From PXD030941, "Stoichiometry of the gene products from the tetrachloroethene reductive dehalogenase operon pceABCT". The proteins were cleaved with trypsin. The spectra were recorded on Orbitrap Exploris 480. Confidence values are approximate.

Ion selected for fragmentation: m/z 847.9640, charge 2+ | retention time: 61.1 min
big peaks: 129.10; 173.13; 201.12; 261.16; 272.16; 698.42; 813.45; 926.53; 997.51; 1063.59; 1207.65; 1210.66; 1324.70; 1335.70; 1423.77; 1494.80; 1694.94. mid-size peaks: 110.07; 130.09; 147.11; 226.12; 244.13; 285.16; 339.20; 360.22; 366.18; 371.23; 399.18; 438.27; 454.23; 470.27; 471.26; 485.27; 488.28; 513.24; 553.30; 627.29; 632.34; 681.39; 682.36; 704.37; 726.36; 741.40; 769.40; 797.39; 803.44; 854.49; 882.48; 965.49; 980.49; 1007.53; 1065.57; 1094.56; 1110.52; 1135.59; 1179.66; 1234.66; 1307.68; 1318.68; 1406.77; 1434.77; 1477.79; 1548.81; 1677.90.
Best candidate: TVAVNFHLDPIQVNK, 99%
Mods: none
Precursor error: -1.0 ppm
Explained intensity: 84%
Cleavages seen: 13 of 14
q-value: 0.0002
Specificity: one end was not made by the enzyme
Order taken from the database: T1-V2
Fragment annotation: 147.11 = y1; 261.16 = y2; 360.22 = y3; 488.28 = y4; 698.42 = y6; 813.45 = y7; 926.53 = y8; 1063.59 = y9; 1210.66 = y10; 1324.70 = y11; 1423.77 = y12; 1494.80 = y13; 201.12 = b2; 272.16 = b3; 371.23 = b4; 485.27 = b5; 632.34 = b6; 769.40 = b7; 882.48 = b8; 997.51 = b9; 1094.56 = b10; 1207.65 = b11; 1335.70 = b12; 1434.77 = b13; 1548.81 = b14; 129.10 = y1-18; 130.09 = y1-17; 244.13 = y2-17; 470.27 = y4-18; 471.26 = y4-17; 681.39 = y6-17; 1307.68 = y11-17; 1477.79 = y13-17; 980.49 = b9-17; 1318.68 = b12-17; 173.13 = a2; 741.40 = a7; 854.49 = a8; 1179.66 = a11; 285.16 = internal AVN; 339.20 = internal PIQ; 366.18 = internal HLD; 399.18 = internal NFH; 438.27 = internal PIQV; 454.23 = internal DPIQ; 513.24 = internal FHLD; 110.07 = imm(H)